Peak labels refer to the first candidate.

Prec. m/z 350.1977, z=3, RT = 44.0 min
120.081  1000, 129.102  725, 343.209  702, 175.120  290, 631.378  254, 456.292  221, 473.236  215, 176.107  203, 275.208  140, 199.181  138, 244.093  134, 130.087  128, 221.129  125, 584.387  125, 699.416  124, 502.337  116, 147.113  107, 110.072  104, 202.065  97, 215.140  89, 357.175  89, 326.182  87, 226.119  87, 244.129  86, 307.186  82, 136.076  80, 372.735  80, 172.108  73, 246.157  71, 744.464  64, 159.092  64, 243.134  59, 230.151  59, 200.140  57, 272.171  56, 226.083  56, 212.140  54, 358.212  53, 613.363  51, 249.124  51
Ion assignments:
* 120.081 = immonium F
* 343.209 = y(3)
* 175.120 = y(1)
* 456.292 = y(4)
* 221.129 = a(2)
* 584.387 = y(5)
* 699.416 = y(6)
* 326.182 = y(3)-NH3
* 244.129 = internal DK
* 172.108 = y(3)++
* 246.157 = y(2)
* 249.124 = b(2)
Top hit: FTTDKLPAR
Estimated probability: 99%
Alternative assignments: none found
Formula: C47H77N13O14; Monoisotopic mass: 1047.5713 Da; Error: -0.0 ppm; Share of listed intensity explained: 46%; Bond coverage: 7 of 8; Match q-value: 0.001; Termini: one end was not made by the enzyme; Order not fixed by the main ion series: F1-T2

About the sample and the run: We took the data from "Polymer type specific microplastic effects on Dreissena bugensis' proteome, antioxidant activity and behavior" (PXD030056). This sample is of Dreissena rostriformis bugensis origin. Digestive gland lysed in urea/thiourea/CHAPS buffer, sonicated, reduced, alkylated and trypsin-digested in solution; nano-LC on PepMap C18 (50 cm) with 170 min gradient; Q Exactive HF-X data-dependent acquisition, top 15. Digest: trypsin. The spectra were recorded on Q Exactive HF-X.